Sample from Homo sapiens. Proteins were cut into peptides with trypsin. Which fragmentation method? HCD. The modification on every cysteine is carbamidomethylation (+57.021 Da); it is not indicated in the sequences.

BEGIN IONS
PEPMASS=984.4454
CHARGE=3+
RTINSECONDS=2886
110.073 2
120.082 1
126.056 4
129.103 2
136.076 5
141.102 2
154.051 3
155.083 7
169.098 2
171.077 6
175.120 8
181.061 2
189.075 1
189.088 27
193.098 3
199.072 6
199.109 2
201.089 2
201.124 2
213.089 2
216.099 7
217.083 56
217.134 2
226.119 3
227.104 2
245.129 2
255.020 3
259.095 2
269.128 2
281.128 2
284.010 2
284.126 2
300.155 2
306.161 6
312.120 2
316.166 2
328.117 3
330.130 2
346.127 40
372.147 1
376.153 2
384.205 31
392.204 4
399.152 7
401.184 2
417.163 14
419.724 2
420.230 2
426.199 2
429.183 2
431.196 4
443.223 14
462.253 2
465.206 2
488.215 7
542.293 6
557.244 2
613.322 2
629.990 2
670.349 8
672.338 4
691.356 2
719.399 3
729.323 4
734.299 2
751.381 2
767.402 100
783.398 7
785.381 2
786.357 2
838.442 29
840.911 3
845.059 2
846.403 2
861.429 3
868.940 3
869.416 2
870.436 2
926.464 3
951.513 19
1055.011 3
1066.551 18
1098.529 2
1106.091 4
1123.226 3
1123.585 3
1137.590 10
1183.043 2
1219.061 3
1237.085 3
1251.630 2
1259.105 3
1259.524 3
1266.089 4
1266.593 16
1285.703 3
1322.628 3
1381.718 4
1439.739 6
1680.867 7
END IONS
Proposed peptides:
#1 (ac)-SEEAPAGCGAEGGGPGSGPFADLAPGAVHMR: probable
Modified residues: acetylation on the N-terminus
Share of listed intensity explained: 48%
Bonds covered: 14 of 30
Protein match: Ribonuclease P protein subunit p25 (RPP25, Q9BUL9)
Position in protein: 9-39
Species: Homo sapiens
Measured neutral mass: 2950.314 Da
Order not shown by the fragments: S1-E2, E3-G13, G14-G18, P19-F20
Marked peaks:
110.073	imm(H)
120.082	imm(F)
141.102	internal AP-28
155.083	internal GP
169.098	internal AP
175.120	y1
201.089	internal EA
217.134	internal PF-28
226.119	internal PAG
245.129	internal PF
259.095	b2
269.128	internal GGGP
300.155	internal ADL
306.161	y2
312.120	internal EEA-18
316.166	internal PFA
330.130	internal EEA
384.205	y7^2
419.724	y8^2
420.230	y8^2 isotope
426.199	y3-17
431.196	internal PFAD
443.223	y3
462.253	internal PGAVH
542.293	y4
613.322	y5
670.349	y6
691.356	y13^2
767.402	y7
838.442	y8
868.940	y18^2
951.513	y9
1066.551	y10
1137.590	y11
1381.718	y13